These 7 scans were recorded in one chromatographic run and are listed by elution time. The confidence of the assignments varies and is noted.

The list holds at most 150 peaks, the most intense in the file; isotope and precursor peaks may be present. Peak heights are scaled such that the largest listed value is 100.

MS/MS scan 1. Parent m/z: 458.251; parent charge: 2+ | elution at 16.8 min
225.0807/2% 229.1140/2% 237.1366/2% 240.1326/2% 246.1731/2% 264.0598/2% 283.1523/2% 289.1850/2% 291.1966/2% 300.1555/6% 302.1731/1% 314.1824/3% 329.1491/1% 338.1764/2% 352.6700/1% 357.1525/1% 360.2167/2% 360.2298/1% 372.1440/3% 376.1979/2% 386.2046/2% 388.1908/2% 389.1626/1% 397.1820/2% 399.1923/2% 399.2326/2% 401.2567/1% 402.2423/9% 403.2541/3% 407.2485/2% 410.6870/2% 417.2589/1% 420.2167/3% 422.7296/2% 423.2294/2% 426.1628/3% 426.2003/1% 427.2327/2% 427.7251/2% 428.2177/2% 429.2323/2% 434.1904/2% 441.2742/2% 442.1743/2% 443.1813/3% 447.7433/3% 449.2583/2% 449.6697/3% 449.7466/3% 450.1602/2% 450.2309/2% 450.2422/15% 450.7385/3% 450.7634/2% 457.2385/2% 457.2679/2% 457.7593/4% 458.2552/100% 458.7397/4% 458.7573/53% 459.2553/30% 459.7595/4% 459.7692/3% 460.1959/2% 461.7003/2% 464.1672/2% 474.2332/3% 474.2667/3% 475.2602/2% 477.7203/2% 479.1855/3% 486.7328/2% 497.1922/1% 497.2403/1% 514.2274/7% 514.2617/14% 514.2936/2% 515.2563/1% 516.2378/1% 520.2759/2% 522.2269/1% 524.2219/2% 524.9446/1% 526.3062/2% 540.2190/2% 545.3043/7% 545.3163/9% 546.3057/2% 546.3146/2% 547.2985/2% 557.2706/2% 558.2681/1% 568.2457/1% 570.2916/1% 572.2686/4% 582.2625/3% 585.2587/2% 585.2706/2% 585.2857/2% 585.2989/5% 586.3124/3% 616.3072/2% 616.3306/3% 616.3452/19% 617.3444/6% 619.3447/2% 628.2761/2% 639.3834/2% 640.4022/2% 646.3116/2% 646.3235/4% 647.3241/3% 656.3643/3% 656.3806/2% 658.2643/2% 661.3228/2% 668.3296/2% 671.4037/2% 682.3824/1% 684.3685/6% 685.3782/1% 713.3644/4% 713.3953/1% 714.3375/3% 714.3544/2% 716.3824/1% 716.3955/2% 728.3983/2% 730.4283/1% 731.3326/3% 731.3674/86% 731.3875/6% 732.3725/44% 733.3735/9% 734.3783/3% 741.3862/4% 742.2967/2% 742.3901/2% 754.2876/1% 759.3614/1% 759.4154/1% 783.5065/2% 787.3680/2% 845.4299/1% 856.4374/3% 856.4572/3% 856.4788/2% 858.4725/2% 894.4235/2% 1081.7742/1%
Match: no peptide assigned
Precursor neutral mass: 914.487 Da

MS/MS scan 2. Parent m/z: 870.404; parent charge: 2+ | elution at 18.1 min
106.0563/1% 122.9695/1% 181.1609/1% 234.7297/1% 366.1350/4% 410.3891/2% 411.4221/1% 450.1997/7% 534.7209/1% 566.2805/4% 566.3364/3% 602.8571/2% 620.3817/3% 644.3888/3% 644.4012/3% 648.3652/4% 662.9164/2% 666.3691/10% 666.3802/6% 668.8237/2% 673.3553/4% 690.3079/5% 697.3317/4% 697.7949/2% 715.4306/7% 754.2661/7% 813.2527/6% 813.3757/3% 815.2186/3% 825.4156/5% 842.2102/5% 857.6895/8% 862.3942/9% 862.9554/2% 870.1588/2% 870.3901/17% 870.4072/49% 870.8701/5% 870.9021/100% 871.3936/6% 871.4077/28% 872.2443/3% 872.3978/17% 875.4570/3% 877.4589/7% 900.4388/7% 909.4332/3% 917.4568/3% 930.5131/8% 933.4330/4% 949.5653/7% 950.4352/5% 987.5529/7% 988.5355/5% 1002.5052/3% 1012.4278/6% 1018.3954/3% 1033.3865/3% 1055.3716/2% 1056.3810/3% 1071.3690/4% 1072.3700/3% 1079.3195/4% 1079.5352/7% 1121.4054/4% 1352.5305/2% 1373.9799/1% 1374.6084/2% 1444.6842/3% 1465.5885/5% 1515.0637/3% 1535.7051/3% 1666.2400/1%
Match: none found
Precursor neutral mass: 1738.793 Da

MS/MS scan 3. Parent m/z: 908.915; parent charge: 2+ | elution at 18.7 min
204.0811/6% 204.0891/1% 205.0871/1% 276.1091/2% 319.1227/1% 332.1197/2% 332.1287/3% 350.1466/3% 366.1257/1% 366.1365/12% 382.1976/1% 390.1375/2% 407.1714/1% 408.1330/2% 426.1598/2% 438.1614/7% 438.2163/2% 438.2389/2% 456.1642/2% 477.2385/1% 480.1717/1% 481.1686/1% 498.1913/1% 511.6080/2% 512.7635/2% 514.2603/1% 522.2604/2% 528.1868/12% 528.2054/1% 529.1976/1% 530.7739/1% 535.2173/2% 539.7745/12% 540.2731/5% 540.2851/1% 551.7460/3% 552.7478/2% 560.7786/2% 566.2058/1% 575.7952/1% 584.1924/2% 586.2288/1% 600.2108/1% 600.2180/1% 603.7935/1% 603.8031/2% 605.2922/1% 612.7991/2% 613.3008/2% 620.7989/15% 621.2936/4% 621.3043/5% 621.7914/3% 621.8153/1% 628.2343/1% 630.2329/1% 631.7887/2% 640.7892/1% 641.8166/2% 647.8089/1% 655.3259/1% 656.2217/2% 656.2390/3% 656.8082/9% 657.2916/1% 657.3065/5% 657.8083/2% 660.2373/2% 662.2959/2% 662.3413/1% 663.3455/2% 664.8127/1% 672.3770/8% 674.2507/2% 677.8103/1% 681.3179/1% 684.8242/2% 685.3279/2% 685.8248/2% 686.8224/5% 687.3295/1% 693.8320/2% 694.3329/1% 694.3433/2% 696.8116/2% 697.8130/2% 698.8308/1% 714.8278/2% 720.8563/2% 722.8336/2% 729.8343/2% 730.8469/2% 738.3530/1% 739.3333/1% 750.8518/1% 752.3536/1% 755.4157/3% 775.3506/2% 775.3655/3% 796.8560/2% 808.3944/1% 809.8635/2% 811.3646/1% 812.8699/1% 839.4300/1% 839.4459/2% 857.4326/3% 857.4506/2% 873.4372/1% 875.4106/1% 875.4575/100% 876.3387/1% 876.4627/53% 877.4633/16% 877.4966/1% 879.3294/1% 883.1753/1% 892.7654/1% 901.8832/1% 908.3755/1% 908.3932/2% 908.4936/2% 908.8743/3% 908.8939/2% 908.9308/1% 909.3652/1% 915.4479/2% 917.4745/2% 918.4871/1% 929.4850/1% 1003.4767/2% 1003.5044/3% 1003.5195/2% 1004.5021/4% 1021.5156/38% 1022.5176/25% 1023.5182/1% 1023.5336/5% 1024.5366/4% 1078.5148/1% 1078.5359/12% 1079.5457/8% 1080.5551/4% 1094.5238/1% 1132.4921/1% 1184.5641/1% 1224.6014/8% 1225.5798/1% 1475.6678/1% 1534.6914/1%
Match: not identified
Precursor neutral mass: 1815.815 Da

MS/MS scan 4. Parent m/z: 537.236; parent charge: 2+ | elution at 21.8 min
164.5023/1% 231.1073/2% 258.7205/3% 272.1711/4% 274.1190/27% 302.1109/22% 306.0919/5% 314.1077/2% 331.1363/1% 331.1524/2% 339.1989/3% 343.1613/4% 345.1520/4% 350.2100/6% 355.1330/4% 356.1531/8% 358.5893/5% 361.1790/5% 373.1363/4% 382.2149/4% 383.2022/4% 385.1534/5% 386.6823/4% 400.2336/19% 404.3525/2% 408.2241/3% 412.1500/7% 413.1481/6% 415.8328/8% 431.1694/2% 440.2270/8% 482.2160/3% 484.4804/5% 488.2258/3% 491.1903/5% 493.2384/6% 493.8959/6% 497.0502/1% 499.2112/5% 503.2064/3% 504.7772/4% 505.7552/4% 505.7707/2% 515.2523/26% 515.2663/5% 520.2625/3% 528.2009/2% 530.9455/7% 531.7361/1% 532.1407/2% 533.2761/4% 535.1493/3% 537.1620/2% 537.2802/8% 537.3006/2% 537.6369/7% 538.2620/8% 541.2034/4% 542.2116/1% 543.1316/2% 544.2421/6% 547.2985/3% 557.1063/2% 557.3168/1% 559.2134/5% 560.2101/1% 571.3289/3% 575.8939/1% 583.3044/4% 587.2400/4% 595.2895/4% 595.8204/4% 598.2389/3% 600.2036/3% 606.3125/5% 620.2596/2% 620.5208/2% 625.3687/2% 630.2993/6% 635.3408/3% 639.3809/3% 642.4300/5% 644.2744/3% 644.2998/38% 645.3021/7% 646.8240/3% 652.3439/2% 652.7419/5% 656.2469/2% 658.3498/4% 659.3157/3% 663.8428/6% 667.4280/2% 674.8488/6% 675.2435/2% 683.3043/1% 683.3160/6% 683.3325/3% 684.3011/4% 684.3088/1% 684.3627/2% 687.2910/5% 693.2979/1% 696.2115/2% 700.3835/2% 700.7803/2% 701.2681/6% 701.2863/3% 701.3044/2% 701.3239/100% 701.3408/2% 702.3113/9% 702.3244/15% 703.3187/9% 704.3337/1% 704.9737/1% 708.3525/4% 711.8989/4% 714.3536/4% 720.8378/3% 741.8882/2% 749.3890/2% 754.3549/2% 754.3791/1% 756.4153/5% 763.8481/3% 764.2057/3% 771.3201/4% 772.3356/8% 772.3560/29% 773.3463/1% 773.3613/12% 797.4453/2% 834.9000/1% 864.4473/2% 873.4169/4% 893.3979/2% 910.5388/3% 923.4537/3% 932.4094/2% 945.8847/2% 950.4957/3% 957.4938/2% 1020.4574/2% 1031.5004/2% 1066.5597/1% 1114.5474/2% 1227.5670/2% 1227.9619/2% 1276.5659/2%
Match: unknown
Precursor neutral mass: 1072.457 Da

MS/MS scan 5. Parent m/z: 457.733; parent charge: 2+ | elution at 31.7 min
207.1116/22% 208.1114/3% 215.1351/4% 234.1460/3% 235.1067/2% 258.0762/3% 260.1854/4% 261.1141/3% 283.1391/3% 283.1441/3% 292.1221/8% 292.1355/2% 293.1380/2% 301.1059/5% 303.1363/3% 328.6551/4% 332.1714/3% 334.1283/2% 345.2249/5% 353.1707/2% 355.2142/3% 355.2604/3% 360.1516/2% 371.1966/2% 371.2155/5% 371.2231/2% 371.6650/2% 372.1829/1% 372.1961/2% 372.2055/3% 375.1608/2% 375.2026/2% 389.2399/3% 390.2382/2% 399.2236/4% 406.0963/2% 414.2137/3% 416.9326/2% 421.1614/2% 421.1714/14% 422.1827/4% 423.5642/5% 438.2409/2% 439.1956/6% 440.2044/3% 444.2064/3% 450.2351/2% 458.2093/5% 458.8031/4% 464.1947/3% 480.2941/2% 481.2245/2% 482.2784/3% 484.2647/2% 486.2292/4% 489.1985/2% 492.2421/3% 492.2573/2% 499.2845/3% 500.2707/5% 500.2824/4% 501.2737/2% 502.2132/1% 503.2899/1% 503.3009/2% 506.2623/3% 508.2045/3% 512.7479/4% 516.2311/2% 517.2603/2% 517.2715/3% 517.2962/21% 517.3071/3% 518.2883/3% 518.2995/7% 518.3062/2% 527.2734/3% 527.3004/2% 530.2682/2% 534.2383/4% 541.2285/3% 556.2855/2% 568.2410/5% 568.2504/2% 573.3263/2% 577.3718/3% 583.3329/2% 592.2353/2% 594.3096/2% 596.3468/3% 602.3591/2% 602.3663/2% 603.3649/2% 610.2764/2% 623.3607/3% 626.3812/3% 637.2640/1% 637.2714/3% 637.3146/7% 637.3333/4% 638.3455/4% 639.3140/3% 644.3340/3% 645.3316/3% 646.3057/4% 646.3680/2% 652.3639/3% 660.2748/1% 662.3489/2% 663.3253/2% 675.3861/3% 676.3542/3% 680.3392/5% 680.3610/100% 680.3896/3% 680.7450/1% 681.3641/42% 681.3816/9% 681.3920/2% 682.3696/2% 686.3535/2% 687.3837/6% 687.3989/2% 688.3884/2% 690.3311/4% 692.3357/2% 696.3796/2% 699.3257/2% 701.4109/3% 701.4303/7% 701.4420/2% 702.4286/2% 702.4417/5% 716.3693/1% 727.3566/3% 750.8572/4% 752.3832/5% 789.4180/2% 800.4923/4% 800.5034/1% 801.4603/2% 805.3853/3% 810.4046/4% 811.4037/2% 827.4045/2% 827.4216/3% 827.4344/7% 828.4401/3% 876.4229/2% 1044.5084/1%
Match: SFYQELK
Estimated probability: 35%
Next best: another sequence or form (65%)
Precursor neutral mass: 913.451 Da
Marked peaks:
207.1116 a(2)
235.1067 b(2)
332.1714 y(5)-NH3 2+
371.2231 y(3)-H2O
372.2055 y(3)-NH3
389.2399 y(3)
414.2137 y(6) 2+
421.1714 internal-YQE
439.1956 internal-FYQ
499.2845 y(4)-H2O
500.2707 y(4)-NH3
501.2737 y(4)-NH3 isotope
517.2962 y(4)
518.2995 y(4) isotope
568.2410 internal-FYQE
637.2714 b(5)-H2O
662.3489 y(5)-H2O
663.3253 y(5)-NH3
680.3610 y(5)
681.3641 y(5) isotope
682.3696 y(5) 2nd isotope
810.4046 y(6)-NH3
811.4037 y(6)-NH3 isotope
827.4344 y(6)
828.4401 y(6) isotope

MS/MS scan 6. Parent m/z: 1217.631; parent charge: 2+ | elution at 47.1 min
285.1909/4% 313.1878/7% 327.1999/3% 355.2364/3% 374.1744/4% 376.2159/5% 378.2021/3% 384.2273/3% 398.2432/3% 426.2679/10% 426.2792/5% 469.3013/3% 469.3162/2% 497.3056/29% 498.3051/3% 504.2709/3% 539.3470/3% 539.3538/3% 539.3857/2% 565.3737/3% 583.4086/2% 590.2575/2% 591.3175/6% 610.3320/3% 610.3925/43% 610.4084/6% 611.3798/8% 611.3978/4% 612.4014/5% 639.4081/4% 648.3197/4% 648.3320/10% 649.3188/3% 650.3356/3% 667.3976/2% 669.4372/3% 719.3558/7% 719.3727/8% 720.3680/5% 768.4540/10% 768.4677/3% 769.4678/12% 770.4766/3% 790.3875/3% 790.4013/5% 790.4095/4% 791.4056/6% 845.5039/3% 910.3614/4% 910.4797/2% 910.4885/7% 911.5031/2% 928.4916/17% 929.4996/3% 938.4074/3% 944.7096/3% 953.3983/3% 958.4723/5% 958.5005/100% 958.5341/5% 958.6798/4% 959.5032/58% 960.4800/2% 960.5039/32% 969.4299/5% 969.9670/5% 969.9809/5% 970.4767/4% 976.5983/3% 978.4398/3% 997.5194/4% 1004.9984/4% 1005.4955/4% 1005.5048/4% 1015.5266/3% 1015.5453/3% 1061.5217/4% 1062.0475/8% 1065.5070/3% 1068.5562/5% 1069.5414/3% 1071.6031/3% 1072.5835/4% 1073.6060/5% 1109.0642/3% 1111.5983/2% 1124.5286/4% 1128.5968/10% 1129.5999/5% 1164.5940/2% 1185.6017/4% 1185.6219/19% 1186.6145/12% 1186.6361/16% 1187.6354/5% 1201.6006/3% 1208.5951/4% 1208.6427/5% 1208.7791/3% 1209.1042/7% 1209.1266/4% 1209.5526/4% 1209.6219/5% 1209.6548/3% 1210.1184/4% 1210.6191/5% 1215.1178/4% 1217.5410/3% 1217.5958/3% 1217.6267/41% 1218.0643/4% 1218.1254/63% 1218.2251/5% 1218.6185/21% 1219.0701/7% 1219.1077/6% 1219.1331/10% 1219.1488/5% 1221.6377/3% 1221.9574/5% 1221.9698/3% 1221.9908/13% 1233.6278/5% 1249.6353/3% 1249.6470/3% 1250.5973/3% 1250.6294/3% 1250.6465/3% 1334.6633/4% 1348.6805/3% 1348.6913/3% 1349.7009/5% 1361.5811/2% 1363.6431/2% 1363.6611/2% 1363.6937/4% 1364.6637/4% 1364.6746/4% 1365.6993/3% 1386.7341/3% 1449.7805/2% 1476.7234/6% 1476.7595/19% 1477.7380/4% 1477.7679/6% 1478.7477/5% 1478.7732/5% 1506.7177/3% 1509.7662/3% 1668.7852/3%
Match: unidentified
Precursor neutral mass: 2433.247 Da

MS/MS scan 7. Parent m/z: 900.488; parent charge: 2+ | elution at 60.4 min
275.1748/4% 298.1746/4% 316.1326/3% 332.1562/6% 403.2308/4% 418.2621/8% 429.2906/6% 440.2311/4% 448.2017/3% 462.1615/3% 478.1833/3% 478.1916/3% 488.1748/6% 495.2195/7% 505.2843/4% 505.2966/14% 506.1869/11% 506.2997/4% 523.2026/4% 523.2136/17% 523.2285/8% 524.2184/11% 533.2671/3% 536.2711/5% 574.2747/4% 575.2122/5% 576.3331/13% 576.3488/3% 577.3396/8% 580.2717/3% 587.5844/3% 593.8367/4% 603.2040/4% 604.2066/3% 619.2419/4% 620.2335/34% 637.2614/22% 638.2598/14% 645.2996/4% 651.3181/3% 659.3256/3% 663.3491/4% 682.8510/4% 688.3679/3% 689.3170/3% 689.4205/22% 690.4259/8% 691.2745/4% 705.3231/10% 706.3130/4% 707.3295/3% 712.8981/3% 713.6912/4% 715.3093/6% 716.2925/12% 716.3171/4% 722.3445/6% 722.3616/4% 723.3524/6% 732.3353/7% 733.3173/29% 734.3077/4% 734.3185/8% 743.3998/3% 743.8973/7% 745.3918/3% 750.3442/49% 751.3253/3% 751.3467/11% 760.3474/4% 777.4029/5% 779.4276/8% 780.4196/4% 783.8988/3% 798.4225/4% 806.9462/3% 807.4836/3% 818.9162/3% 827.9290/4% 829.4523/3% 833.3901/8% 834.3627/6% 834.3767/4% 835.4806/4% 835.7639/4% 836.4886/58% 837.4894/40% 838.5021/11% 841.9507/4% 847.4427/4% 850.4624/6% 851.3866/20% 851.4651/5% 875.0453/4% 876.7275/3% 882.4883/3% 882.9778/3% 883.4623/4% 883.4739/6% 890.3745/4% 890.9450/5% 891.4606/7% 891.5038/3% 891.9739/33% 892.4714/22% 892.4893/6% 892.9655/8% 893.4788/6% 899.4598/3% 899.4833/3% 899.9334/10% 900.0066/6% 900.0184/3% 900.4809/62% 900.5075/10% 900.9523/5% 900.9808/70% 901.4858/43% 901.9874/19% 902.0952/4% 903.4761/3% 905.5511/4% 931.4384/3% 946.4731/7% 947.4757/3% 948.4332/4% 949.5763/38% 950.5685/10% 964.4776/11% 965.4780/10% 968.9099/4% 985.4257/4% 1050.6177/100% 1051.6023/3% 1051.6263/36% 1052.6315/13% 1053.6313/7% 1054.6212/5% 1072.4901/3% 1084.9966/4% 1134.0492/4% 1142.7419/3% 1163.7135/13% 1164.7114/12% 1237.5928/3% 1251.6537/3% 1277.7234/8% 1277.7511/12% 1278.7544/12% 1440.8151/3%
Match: TSGNYNITIFLASASLK
Estimated probability: 99%
Next best: none
Modified residues: none
Bonds covered: 10 of 16
Precursor neutral mass: 1798.961 Da
Order taken from the database: T1-N4, A14-K17
Marked peaks:
418.2621 y(4)
495.2195 a(5)
505.2966 y(5)
506.1869 b(5)-NH3
506.2997 y(5) isotope
523.2136 b(5)
524.2184 b(5) isotope
576.3331 y(6)
577.3396 y(6) isotope
619.2419 b(6)-H2O
620.2335 b(6)-NH3
637.2614 b(6)
638.2598 b(6) isotope
689.4205 y(7)
690.4259 y(7) isotope
722.3445 a(7)
732.3353 b(7)-H2O
733.3173 b(7)-NH3
734.3185 b(7)-NH3 isotope
750.3442 b(7)
751.3467 b(7) isotope
833.3901 b(8)-H2O
834.3627 b(8)-NH3
836.4886 y(8)
837.4894 y(8) isotope
851.3866 b(8)
891.4606 p-H2O 2+
891.9739 p-NH3 2+
892.4714 p-NH3 2+ isotope
892.9655 p-NH3 2+ 2nd isotope
900.4809 p 2+
900.9808 p 2+ isotope
901.4858 p 2+ 2nd isotope
901.9874 p 2+ 3rd isotope
946.4731 b(9)-H2O
947.4757 b(9)-H2O isotope
949.5763 y(9)
964.4776 b(9)
965.4780 b(9) isotope
1050.6177 y(10)
1051.6263 y(10) isotope
1052.6315 y(10) 2nd isotope
1053.6313 y(10) 3rd isotope
1163.7135 y(11)
1164.7114 y(11) isotope
1277.7511 y(12)
1278.7544 y(12) isotope
1440.8151 y(13)

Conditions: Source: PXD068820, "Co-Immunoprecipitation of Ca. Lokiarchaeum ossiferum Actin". Organism of origin: Candidatus Lokiarchaeum ossiferum. The study asks which proteins interact with the archaeal actin homologue (Lokiactin) in the Asgard archaeon Candidatus Lokiarchaeum ossiferum, as part of work on actin-dependent protrusion dynamics and crawling motility. Formaldehyde-crosslinked enrichment cultures were lysed, and Lokiactin complexes were immunoprecipitated with an anti-Lokiactin antibody, with IgG beads as the negative control, in replicate pull-downs. Recorded for this sample: material: formaldehyde-crosslinked cell lysate; treatment: IgG beads (control); extract: immunoprecipitation, on-bead digest. enzyme=trypsin. Instrument used: timsTOF HT.